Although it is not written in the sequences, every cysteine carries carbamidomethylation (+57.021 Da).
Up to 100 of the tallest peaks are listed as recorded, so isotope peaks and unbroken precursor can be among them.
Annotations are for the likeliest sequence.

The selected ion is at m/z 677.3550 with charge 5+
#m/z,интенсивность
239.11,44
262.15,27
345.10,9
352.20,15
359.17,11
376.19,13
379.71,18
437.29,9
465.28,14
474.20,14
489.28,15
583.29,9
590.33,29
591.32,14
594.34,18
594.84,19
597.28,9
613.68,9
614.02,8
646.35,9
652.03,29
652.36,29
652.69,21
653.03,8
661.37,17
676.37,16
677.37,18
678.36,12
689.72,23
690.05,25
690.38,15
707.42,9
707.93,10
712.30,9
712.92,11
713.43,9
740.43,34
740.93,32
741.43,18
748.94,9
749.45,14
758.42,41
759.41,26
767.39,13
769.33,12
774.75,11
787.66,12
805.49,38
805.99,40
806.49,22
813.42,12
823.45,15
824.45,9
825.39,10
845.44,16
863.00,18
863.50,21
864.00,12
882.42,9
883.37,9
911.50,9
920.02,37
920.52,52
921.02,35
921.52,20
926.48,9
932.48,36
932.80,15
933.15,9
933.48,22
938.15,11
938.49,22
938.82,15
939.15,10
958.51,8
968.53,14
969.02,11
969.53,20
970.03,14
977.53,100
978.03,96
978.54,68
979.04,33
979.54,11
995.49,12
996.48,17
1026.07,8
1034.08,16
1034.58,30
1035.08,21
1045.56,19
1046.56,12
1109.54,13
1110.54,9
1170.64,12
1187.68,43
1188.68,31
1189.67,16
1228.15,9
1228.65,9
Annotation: no assignments
ID: none found

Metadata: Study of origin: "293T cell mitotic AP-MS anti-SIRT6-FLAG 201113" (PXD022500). Source organism: Homo sapiens. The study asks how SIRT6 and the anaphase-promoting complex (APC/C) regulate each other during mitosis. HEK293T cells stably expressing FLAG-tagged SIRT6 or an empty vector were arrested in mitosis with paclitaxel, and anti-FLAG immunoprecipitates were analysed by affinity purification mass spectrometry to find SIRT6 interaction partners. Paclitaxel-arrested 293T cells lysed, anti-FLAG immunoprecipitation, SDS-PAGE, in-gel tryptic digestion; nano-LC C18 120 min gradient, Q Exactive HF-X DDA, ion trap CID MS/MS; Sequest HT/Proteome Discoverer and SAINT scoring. Proteins were digested with trypsin. Which fragmentation method? HCD.